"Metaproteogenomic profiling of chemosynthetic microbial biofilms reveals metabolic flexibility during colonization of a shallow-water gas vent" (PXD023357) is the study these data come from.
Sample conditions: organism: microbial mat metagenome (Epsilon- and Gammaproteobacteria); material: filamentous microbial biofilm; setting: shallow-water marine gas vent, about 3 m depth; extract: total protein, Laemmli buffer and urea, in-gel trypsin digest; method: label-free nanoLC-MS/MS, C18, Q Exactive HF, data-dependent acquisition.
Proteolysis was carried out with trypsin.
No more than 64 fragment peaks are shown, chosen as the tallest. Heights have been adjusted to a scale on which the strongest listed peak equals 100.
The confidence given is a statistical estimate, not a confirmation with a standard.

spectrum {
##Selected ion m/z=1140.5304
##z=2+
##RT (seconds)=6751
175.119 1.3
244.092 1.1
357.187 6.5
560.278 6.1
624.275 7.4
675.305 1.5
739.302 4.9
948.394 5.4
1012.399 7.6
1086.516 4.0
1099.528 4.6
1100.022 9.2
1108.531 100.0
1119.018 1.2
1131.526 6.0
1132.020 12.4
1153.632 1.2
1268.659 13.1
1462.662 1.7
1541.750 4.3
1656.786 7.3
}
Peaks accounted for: {"175.119": "y1", "624.275": "y6", "739.302": "y7", "1012.399": "y10", "357.187": "b3", "1153.632": "b10", "1268.659": "b11", "1541.750": "b14", "1656.786": "b15", "560.278": "y6-CH4SO", "675.305": "y7-CH4SO", "948.394": "y10-CH4SO", "1108.531": "p-CH4SO^2", "1131.526": "p-H2O^2", "1132.020": "p-NH3^2"}
Putative IDs:
1. RAEPWTVTLVDTGDDSM(ox)TGGR: 0.90
Calculated monoisotopic mass: 2279.0488 Da | Error: -1.1 ppm | Intensity explained: 89% | Bond coverage: 6 of 20 | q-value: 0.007